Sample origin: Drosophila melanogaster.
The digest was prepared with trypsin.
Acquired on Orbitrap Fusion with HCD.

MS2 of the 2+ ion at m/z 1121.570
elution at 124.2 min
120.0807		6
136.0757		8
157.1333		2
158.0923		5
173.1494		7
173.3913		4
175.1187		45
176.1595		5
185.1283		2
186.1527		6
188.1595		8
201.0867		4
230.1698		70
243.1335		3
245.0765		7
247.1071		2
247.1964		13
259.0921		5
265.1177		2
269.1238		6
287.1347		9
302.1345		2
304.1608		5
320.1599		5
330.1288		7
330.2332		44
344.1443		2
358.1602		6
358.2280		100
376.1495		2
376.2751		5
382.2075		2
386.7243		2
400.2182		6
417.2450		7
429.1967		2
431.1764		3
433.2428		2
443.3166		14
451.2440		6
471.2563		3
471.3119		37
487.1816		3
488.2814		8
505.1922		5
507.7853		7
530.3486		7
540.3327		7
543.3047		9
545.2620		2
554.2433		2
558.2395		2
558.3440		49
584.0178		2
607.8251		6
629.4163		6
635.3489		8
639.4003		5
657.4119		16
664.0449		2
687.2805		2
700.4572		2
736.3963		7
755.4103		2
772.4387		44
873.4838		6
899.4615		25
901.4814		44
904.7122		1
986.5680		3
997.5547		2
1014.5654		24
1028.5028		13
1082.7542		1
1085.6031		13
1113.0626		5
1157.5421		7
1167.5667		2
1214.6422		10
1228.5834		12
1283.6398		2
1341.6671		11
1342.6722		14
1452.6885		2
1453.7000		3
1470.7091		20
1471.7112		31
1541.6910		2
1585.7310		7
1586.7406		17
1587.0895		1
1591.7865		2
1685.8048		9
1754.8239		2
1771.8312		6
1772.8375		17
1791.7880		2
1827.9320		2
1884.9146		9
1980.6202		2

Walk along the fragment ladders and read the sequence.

Precursor at m/z 1121.570 and 2+, hence neutral mass 2241.125 Da.

Start at 19.018 (water plus a proton) and follow the y series from the C-terminus:
y1 175.1187: +156.1009 = R
y2 304.1608: +129.0421 = E
y3 417.2450: +113.0842 = L/I
y4 488.2814: +71.0364 = A
y5 635.3489: +147.0675 = F
y6 736.3963: +101.0474 = T
y7 899.4615: +163.0652 = Y
y8 1028.5028: +129.0413 = E
y9 1157.5421: +129.0393 = E
y10 1228.5834: +71.0413 = A
y11 1341.6671: +113.0837 = L/I
y12 1470.7091: +129.0420 = E
y13 1585.7310: +115.0219 = D
y15 1771.8312: +186.1002 = a gap that could be S + V
y16 1884.9146: +113.0834 = L/I
Gap from the last y ion to MH+: 357.22 = Q with the terminal +229.16

b series (read from the N-terminus; start 1.007, a proton):
b1 358.2280: +357.2207 = Q with the terminal +229.16
b2 471.3119: +113.0839 = L/I
b3 558.3440: +87.0321 = S
b4 657.4119: +99.0679 = V
b5 772.4387: +115.0268 = D
b6 901.4814: +129.0427 = E
b7 1014.5654: +113.0840 = L/I
b8 1085.6031: +71.0377 = A
b9 1214.6422: +129.0391 = E

Record: peptide (tmt)-QLSVDELAEEYTFALER, matched; mass 2241.137 Da, calculated. The steps do not tell L from I, so the letters chosen there are not shown by the ladders.

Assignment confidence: good, 90%
Peak assignments: y1 = 175.1187, y2 = 304.1608, y3 = 417.2450, y4 = 488.2814, y5 = 635.3489, y6 = 736.3963, y7 = 899.4615, y8 = 1028.5028, y9 = 1157.5421, y10 = 1228.5834, y11 = 1341.6671, y12 = 1470.7091, y13 = 1585.7310, y15 = 1771.8312, y16 = 1884.9146, b1 = 358.2280, b2 = 471.3119, b3 = 558.3440, b4 = 657.4119, b5 = 772.4387, b6 = 901.4814, b7 = 1014.5654, b8 = 1085.6031, b9 = 1214.6422, y1-NH3 = 158.0923, y2-NH3 = 287.1347, y3-NH3 = 400.2182, y4-NH3 = 471.2563, y12-H2O = 1452.6885, y15-NH3 = 1754.8239, b3-H2O = 540.3327, b4-H2O = 639.4003, b5-NH3 = 755.4103, a1 = 330.2332, a2 = 443.3166, a3 = 530.3486, a4 = 629.4163, a6 = 873.4838, a7 = 986.5680, precursor-NH3++ = 1113.0626, internal LA-CO = 157.1333, internal LA = 185.1283, internal AE = 201.0867, internal EL = 243.1335, internal DE = 245.0765, internal YT-H2O = 247.1071, internal EE = 259.0921, internal YT = 265.1177, internal SVD = 302.1345, internal TFA = 320.1599, internal AEE = 330.1288, internal VDE = 344.1443, internal DEL = 358.1602, internal DELA = 429.1967, internal SVDE = 431.1764, internal TFAL = 433.2428, imm F = 120.0807, imm Y = 136.0757, tag ion = 230.1698, y11 M+1 = 1342.6722, y12-H2O M+1 = 1453.7000, y12 M+1 = 1471.7112